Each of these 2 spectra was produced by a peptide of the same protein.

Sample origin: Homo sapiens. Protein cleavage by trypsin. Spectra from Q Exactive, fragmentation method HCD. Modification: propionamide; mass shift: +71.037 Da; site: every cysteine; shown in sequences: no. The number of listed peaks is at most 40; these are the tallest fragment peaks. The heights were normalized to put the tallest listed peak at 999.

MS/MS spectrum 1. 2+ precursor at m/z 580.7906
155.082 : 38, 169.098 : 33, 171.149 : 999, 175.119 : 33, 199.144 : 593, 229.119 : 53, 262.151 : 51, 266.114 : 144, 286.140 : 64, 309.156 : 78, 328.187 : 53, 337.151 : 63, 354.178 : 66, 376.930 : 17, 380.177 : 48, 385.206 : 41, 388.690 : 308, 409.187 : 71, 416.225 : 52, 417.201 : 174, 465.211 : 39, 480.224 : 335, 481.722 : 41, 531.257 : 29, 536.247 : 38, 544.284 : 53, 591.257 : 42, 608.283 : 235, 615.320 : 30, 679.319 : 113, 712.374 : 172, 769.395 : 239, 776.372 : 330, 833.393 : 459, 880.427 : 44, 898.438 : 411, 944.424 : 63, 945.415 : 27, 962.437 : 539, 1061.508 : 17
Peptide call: VVEGPAQAM[Oxidation]SR
Probability: 99%
Peak labels: internal GP (155.082), internal PA (169.098), a2 (171.149), y1 (175.119), b2 (199.144), internal VE (229.119), y2 (262.151), internal VEG (286.140), b3 (328.187), internal GPAQ (354.178), y7-NH3^2 (380.177), b4 (385.206), y7^2 (388.690), y3 (409.187), y4-CH4SO (416.225), y8^2 (417.201), y4 (480.224), y9^2 (481.722), y10^2 (531.257), y5-CH4SO (544.284), y5-NH3 (591.257), y5 (608.283), y6-CH4SO (615.320), y6 (679.319), y7-CH4SO (712.374), y8-CH4SO (769.395), y7 (776.372), y8 (833.393), y9-CH4SO (898.438), y9-H2O (944.424), y9-NH3 (945.415), y9 (962.437), y10 (1061.508)

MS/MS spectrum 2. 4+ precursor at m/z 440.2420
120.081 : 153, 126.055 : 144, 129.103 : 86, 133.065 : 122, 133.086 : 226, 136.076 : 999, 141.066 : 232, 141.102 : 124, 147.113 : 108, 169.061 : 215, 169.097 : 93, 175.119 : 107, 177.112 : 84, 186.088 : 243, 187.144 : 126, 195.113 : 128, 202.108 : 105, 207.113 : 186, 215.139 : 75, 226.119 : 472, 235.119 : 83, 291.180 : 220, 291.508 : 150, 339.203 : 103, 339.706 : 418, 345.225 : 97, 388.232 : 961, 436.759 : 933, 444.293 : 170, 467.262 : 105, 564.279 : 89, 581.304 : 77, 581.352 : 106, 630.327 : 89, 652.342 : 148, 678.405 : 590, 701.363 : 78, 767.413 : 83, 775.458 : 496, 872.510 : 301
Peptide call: ANPQLGAYAPPPHVIGR
Probability: 99%
Peak labels: Imm-Y (136.076), internal AP-CO (141.102), b2-NH3 (169.061), internal AP (169.097), y1 (175.119), b2 (186.088), internal PP (195.113), internal PQ (226.119), internal PH (235.119), y5^2 (291.180), y8^3 (291.508), internal PQL (339.203), y6^2 (339.706), y3 (345.225), y7^2 (388.232), y8^2 (436.759), y4 (444.293), internal PQLGA (467.262), b6-NH3 (564.279), b6 (581.304), y5 (581.352), internal PQLGAY (630.327), b7 (652.342), y6 (678.405), y7 (775.458), y8 (872.510)

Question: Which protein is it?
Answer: Apolipoprotein L2 (APOL2, Q9BQE5).

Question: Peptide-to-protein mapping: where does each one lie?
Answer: ANPQLGAYAPPPHVIGR (232-248), VVEGPAQAMSR (260-270).

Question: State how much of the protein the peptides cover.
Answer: In residues: 28 of 337, or 8%.